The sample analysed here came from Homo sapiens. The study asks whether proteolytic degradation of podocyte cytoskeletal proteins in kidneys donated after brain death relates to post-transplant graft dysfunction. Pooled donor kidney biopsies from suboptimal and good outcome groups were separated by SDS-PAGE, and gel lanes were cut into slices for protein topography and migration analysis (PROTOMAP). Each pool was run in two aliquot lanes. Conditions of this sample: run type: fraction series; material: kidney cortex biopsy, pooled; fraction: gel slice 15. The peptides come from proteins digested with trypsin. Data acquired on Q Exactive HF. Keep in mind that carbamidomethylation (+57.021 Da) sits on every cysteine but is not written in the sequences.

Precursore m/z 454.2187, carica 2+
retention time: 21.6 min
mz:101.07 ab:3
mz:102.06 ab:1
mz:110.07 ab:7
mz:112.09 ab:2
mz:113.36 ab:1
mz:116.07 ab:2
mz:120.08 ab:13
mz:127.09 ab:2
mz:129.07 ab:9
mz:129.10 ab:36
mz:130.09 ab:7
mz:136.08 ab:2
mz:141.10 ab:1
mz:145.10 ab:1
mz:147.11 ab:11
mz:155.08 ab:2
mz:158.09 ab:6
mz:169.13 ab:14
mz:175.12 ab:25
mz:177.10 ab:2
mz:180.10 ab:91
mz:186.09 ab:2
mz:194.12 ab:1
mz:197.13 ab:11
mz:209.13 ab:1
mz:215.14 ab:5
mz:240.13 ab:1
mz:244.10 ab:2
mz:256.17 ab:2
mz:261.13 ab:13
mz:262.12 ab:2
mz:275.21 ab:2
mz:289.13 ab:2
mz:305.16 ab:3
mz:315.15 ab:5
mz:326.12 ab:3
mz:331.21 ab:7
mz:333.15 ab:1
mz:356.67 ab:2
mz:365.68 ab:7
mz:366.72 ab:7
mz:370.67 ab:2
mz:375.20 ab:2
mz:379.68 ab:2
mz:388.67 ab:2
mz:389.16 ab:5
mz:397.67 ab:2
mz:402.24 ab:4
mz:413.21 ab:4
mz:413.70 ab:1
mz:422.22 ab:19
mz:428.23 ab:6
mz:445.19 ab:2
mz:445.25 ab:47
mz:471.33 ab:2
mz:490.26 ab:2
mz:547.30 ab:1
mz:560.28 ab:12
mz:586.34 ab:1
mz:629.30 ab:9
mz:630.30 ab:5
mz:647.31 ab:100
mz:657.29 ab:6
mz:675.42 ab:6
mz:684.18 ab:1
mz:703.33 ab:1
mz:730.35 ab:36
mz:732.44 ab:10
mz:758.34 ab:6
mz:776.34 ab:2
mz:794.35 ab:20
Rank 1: LM[Oxidation]SDNGVR, 99%
PTMs: oxidation on M2
From protein: Succinate--CoA ligase [GDP-forming] subunit beta, mitochondrial (SUCLG2, Q96I99)
Residues: 48-55
Taxon: Homo sapiens
Peaks accounted for: 112.09: imm R-NH3; 158.09: y1-NH3; 175.12: y1; 197.13: b2-CH4SO; 261.13: b2; 315.15: y6-H2O++; 331.21: y3; 365.68: y7-CH4SO++; 388.67: y7-H2O++; 389.16: y7-NH3++; 397.67: y7++; 422.22: precursor-CH4SO++; 428.23: y4-NH3; 445.25: y4; 560.28: y5; 629.30: y6-H2O; 647.31: y6; 730.35: y7-CH4SO; 794.35: y7